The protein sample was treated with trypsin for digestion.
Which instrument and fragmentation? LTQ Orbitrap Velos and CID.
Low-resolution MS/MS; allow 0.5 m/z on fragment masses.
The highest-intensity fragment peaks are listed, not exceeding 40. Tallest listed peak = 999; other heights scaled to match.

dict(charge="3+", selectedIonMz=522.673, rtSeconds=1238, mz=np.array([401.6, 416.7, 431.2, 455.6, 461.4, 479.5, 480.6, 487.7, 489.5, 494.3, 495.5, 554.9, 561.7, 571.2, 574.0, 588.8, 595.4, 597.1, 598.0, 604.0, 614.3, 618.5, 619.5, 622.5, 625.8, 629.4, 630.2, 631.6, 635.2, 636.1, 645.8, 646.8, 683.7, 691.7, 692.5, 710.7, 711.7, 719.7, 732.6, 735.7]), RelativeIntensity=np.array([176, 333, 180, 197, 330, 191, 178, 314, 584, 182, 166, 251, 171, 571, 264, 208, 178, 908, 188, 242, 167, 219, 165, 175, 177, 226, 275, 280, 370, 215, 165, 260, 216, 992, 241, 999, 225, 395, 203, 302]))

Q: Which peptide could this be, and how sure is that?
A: AIIKPVIVDKDVKK
Estimated confidence: 99%

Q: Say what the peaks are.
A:
416.7 y7(2+)
461.4 y12(3+)
489.5 y4
571.2 y10(2+)
597.1 b11(2+)
622.5 b6
635.2 y11(2+)
646.8 b12(2+)
691.7 y12(2+)
710.7 b13(2+)
732.6 y6
735.7 b7